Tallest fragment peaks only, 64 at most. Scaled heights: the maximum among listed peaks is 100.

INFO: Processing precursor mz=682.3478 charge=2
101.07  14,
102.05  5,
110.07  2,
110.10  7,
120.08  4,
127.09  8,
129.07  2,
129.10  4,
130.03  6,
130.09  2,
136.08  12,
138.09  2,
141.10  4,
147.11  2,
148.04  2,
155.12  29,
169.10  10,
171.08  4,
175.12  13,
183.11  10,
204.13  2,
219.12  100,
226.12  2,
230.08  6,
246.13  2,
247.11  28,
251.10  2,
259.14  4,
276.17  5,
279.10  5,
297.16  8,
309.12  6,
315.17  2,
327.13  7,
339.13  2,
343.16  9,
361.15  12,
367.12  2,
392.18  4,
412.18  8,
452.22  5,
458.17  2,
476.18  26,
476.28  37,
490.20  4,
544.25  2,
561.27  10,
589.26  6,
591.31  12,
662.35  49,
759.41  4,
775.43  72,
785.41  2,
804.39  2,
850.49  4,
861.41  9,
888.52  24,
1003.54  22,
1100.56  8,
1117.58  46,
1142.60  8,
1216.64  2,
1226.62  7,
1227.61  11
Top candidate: M[Oxidation]VNDIIADSLTR
Conf.: 99%
Chemical formula: C56H98N16O21S | Calculated mass: 1362.6813 Da | Precursor mass error: -0.2 ppm | Backbone bonds with an ion: 10 of 11 | Neutral mass: 1362.681 Da
Fragment ions:
y1 +R 175.12
y2 +T 276.17
y4 +SL 476.28
y5 +D 591.31
y6 +A 662.35
y7 +I 775.43
y8 +I 888.52
y9 +D 1003.54
y10 +N 1117.58
y11 +V 1216.64
b2 +M[Oxidation]V 247.11
b3 +N 361.15
b4 +D 476.18
b5 +I 589.26
y2-NH3 259.14
y10-NH3 1100.56
b2-CH4SO 183.11
b3-CH4SO 297.16
b4-CH4SO 412.18
b4-H2O 458.17
a2 219.12
a5 561.27
internal ND 230.08
internal NDI 343.16

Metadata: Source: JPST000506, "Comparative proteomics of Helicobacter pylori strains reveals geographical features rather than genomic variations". Sample details: organism: Helicobacter pylori. Digestion of the proteins employed trypsin.